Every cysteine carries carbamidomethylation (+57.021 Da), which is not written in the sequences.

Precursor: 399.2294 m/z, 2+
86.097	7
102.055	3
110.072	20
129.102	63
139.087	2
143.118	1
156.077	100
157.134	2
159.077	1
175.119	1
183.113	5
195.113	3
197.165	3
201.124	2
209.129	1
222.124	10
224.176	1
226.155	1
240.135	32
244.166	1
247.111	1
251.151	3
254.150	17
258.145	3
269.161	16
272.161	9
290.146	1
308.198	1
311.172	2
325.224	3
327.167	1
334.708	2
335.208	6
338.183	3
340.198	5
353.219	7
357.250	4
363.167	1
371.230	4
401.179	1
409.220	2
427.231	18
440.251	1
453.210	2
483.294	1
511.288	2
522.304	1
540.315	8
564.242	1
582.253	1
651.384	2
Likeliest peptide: EKISAIH (near certain, 99%)
Monoisotopic mass: 796.4443 Da
Error: -0.1 ppm
Explained intensity: 69%
Backbone bonds with an ion: 6 of 6
Source protein: Multifunctional fusion protein (alh-6, G5EC31)
Precursor neutral mass: 796.444 Da
Termini: one end was not made by the enzyme
Interpreted peaks: 86.097 [imm(L/I)]; 102.055 [a1]; 110.072 [imm(H)]; 156.077 [y1]; 159.077 [int. SA]; 183.113 [int. IS-18]; 201.124 [int. IS]; 240.135 [b2-18]; 251.151 [y2-18]; 254.150 [int. ISA-18]; 258.145 [b2]; 269.161 [y2]; 272.161 [int. ISA]; 334.708 [y6^2]; 340.198 [y3]; 353.219 [b3-18]; 371.230 [b3]; 409.220 [y4-18]; 427.231 [y4]; 440.251 [b4-18]; 511.288 [b5-18]; 522.304 [y5-18]; 540.315 [y5]; 651.384 [y6-17]

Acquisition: Sample origin: Caenorhabditis elegans. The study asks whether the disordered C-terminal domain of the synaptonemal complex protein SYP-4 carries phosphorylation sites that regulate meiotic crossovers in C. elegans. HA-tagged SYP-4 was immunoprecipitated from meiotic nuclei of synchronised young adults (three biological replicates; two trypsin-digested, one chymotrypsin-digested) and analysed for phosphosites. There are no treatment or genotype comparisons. The sample was digested using chymotrypsin.